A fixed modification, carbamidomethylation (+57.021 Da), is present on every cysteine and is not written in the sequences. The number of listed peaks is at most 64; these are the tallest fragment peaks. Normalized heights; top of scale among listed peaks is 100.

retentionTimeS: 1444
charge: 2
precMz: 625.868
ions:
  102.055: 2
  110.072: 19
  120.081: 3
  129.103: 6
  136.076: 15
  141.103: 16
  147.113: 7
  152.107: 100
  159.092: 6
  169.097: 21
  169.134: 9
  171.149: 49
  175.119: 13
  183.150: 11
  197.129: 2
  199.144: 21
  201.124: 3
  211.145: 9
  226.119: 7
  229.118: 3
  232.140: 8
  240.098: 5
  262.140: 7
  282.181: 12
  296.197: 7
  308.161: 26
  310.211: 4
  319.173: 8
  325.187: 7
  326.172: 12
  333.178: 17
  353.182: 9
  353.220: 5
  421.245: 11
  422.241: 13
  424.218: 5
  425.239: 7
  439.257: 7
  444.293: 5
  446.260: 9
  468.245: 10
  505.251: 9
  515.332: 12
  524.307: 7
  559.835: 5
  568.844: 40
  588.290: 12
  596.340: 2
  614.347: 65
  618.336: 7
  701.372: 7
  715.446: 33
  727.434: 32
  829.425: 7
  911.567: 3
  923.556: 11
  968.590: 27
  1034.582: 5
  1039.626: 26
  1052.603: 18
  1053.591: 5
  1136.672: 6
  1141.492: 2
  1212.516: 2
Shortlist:
1) VVEK[Crotonyl]LPAIADK (prob. 0.90)
Share of listed intensity explained: 36%
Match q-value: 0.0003
Neutral mass: 1249.721 Da
Residues the ladder does not order: P6-A7
Peaks accounted for:
- 147.113: y1
- 262.140: y2
- 333.178: y3
- 446.260: y4
- 614.347: y6
- 727.434: y7
- 923.556: y8
- 1052.603: y9
- 199.144: b2
- 524.307: b4
- 129.103: y1-H2O
- 596.340: y6-H2O
- 1034.582: y9-H2O
- 171.149: a2
- 282.181: int LPA
- 353.220: int PAIA
- 421.245: int EK[Crotonyl]L-H2O
- 425.239: int VEK[Crotonyl]
- 439.257: int EK[Crotonyl]L
- 468.245: int PAIAD
- 102.055: imm E

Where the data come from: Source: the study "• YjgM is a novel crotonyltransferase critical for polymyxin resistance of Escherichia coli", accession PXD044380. The analysed material came from Escherichia coli. Enzyme: trypsin. Which instrument and fragmentation? Q Exactive and HCD.